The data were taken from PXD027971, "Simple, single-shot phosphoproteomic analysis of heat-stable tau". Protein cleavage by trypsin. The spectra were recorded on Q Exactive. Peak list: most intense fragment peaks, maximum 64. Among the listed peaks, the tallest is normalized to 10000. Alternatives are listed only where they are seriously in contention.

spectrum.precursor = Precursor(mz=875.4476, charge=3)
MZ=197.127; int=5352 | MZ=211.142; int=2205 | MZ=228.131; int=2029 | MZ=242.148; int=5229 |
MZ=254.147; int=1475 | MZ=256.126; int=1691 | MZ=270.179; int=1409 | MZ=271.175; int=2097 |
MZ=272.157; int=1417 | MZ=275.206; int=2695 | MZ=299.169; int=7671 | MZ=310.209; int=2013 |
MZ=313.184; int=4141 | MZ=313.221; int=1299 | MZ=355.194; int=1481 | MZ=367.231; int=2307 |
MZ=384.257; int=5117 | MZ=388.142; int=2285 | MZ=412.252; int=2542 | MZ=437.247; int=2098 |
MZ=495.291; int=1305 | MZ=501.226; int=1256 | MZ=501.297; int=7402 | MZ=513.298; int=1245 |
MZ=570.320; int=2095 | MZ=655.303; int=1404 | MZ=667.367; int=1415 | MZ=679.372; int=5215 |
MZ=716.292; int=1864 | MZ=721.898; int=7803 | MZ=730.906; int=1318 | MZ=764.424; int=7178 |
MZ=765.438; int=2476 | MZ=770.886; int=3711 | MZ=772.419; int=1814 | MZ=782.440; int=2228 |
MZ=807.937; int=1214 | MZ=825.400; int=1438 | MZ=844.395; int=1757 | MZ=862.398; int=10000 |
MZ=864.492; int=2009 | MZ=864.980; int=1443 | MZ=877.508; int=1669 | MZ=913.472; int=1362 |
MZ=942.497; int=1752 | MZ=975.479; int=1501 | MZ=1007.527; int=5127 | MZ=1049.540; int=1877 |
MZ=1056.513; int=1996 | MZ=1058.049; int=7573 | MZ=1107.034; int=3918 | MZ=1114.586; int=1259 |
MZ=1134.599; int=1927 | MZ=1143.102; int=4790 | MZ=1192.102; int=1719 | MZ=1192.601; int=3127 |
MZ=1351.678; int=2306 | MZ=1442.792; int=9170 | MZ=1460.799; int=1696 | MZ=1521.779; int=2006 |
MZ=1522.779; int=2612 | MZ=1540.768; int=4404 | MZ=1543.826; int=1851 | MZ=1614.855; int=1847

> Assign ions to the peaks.
275.21 y2; 501.30 y4; 862.40 y7; 975.48 y8; 1540.77 y13; 770.89 y13^2; 913.47 y16^2; 1056.51 y19^2; 1107.03 y20^2; 242.15 b3; 299.17 b4; 412.25 b5; 513.30 b6; 570.32 b7; 667.37 y6-H3PO4; 764.42 y7-H3PO4; 844.40 y7-H2O; 877.51 y8-H3PO4; 1442.79 y13-H3PO4; 721.90 y13-H3PO4^2; 1543.83 y14-H3PO4; 772.42 y14-H3PO4^2; 807.94 y15-H3PO4^2; 1007.53 y19-H3PO4^2; 1058.05 y20-H3PO4^2; 1114.59 y21-H3PO4^2; 1143.10 y22-H3PO4^2; 495.29 b6-H2O; 271.18 a4; 384.26 a5; 211.14 internal LP; 228.13 internal AVG; 254.15 internal GLT-H2O; 270.18 internal VGL; 272.16 internal GLT; 355.19 internal PEK; 388.14 internal TGND; 437.25 internal PPNK; 679.37 internal PPNKEL; 716.29 internal PPS(+79.97)PEK

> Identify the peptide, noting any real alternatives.
1. AAVGLTGNDIATPPNKELPPS(+79.97)PEKK - high, 99%

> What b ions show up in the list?
b3, b4, b5, b6 and b7.